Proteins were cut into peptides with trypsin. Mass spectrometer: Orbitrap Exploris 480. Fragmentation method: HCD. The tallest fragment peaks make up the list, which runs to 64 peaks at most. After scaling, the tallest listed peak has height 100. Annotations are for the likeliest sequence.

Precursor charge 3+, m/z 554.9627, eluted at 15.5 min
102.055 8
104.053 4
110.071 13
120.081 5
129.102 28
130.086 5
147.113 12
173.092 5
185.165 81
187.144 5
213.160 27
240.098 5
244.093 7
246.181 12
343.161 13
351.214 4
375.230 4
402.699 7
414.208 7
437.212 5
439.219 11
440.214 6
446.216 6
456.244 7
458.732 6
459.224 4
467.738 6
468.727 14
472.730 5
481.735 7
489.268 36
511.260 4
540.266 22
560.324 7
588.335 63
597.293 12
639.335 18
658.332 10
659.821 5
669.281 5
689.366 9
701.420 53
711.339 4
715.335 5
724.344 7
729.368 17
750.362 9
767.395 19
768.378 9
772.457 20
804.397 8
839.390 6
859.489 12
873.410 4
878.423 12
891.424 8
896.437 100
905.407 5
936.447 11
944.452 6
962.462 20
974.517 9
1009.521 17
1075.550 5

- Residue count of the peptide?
  Residues: 15.

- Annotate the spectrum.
  147.113 is y(1) +K, 246.181 is y(2) +V, 489.268 is y(4) +NE, 588.335 is y(5) +V, 701.420 is y(6) +L, 351.214 is y(6)++, 772.457 is y(7) +A, 859.489 is y(8) +S, 974.517 is y(9) +D, 129.102 is b(2)++ +KK, 560.324 is b(5) +MTA, 689.366 is b(6) +E, 804.397 is b(7) +D, 402.699 is b(7)++, 891.424 is b(8) +S, 446.216 is b(8)++, 962.462 is b(9) +A, 481.735 is b(9)++, 1075.550 is b(10) +L, 130.086 is y(1)-NH3, 873.410 is b(8)-H2O, 437.212 is b(8)-H2O++, 944.452 is b(9)-H2O, 472.730 is b(9)-H2O++, 173.092 is TA internal, 185.165 is LV-CO internal, 213.160 is LV internal, 244.093 is NE internal, 343.161 is VNE internal, 456.244 is LVNE internal, 102.055 is imm E, 104.053 is imm M

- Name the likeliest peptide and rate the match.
  1. KKMTAEDSALVNEVK	0.99
Probably mixed in: RAGEPFAPGANPMHGR (3+, m/z 555.61): 414.208 is b(4), 511.260 is b(5), 597.293 is y(5), 658.332 is b(6), 711.339 is y(6), 729.368 is b(7), 839.390 is y(8), 936.447 is y(9)